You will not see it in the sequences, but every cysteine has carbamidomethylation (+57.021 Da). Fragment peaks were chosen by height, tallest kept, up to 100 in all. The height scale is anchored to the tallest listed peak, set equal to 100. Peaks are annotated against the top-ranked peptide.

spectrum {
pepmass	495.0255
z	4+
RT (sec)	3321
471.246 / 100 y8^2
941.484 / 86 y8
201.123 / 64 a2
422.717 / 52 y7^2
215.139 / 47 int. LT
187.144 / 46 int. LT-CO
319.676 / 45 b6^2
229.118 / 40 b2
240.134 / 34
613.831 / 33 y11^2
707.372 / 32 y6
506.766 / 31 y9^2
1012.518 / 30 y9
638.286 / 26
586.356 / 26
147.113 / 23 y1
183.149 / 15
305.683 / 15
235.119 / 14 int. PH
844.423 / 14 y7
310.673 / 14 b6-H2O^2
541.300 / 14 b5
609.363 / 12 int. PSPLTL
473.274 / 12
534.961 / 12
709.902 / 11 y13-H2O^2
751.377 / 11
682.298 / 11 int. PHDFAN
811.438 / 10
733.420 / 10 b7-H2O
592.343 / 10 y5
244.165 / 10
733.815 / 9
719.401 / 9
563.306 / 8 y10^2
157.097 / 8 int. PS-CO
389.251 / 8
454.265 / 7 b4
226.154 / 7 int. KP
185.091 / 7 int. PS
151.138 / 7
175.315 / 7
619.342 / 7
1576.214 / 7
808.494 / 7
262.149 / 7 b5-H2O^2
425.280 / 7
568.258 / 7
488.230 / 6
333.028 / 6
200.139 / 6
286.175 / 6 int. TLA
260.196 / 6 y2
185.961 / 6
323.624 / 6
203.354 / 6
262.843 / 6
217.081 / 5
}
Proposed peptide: VEKPSPLTLAPHDFANIK
Conf.: confident, 99%
Modifications: none | Theoretical neutral mass: 1976.0731 Da | Precursor error: -0.1 ppm | Bonds covered: 13 of 17 | Protein: Coatomer subunit beta (COPB1, P53618) | Protein's organism: Homo sapiens | Neutral mass: 1976.073 Da | Order taken from the database: V1-E2, K3-P4, F14-N16

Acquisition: The sample is from Homo sapiens. The spectra were recorded with HCD fragmentation.